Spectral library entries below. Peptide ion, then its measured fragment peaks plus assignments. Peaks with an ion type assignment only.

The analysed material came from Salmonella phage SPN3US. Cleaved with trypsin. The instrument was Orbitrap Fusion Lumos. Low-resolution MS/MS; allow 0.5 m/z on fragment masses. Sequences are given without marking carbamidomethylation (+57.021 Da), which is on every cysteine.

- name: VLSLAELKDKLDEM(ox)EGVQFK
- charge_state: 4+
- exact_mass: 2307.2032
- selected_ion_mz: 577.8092
m/e;RA;Annotation
120.15;35;imm(F)
129.10;27;y1-H2O
147.14;21;y1
185.28;92;a2
213.17;44;b2
272.20;65;a3
294.24;19;y2
300.24;81;b3
422.21;14;y3
521.30;14;y4
560.22;24;y5-H2O or y14-H2O^3
670.56;20;y11^2 or y17^3
699.52;100;y18^3
708.37;24;b7-H2O
737.33;29;y19^3
791.76;14;y13^2
848.65;18;y14^2
913.32;18;y15^2
948.64;31;y16^2
966.47;15;y8-NH3
Chance of being right: 0.99

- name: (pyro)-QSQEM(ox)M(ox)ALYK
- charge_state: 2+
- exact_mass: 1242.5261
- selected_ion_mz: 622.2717
m/e;RA;Annotation
129.09;43;y1-H2O
136.08;18;imm(Y)
147.09;76;y1
171.09;12;a2
181.16;11;b2-H2O
199.20;21;b2
292.24;13;y2-H2O
309.11;53;b3-H2O
310.13;100;y2 or b3-NH3
406.26;12;y3-NH3
423.24;33;y3
439.25;11;b4-NH3
456.29;18;b4
494.34;27;y4
585.25;13;b5-H2O
603.23;29;b5
613.33;20;precursor-H2O^2
641.33;39;y5
750.21;18;b6
788.36;32;y6
789.47;16;y6 13C
821.35;17;b7
917.43;38;y7
Chance of being right: 0.99

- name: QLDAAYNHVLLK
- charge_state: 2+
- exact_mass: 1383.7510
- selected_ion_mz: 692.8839
m/e;RA;Annotation
110.13;70;imm(H)
129.16;98;y1-H2O
136.09;52;imm(Y)
147.15;100;y1
214.15;87;a2
224.18;28;b2-H2O
225.15;65;b2-NH3
242.19;39;b2
260.21;49;y2
339.13;42;b3-H2O
340.13;75;b3-NH3
357.16;29;b3
373.26;35;y3
411.18;50;b4-NH3
479.44;29;y8^2
482.22;27;b5-NH3
515.16;27;y9^2
Chance of being right: 0.99

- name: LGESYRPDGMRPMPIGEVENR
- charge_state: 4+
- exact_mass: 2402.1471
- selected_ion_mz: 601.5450
m/e;RA;Annotation
143.11;4;a2
171.17;7;b2
175.12;3;y1
289.19;8;y2
418.22;2;y3
517.28;4;y4
518.20;1;y4 13C
702.24;19;y18^3
743.38;8;y13^2
745.33;28;y19^3
758.38;9;y20-H2O^3 or y20-NH3^3
764.28;100;y20^3
794.59;2;b14^2
849.58;9;y15^2
913.40;3;y8
1141.48;2;y10
1142.50;1;y10 13C
Chance of being right: 0.99